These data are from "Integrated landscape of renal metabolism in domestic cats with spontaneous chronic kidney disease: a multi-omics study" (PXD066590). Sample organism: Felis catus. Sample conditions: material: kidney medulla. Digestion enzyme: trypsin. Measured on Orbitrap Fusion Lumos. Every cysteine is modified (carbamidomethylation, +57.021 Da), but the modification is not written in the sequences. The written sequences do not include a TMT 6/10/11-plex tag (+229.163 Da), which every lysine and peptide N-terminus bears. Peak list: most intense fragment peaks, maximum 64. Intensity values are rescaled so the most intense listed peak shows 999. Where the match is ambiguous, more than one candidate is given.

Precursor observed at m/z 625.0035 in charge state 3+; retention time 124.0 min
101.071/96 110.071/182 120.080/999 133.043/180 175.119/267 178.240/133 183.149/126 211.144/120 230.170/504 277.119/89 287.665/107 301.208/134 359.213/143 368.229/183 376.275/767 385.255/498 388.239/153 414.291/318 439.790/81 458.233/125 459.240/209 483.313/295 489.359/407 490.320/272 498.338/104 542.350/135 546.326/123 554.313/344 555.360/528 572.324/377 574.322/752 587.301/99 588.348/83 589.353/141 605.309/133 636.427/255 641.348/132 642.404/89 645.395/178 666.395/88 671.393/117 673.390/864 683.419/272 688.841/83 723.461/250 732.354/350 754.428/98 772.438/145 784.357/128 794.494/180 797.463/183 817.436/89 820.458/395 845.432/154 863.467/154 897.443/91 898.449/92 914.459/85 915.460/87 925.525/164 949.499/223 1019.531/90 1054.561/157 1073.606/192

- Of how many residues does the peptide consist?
  Residue count: 13.

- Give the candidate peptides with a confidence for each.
  GGDLCLSM(+15.99)ASFLK, probability 99%

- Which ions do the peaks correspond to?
  120.080 imm. F
133.043 imm. C(cam)
230.170 intact tag
376.275 y1
459.240 b3
489.359 y2
554.313 b4-18
572.324 b4
636.427 y3
723.461 y4
732.354 b5
794.494 y5
845.432 b6
914.459 b7-18
915.460 b7-18 M+1

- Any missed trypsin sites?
  No.

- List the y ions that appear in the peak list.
  y1, y2, y3, y4 and y5.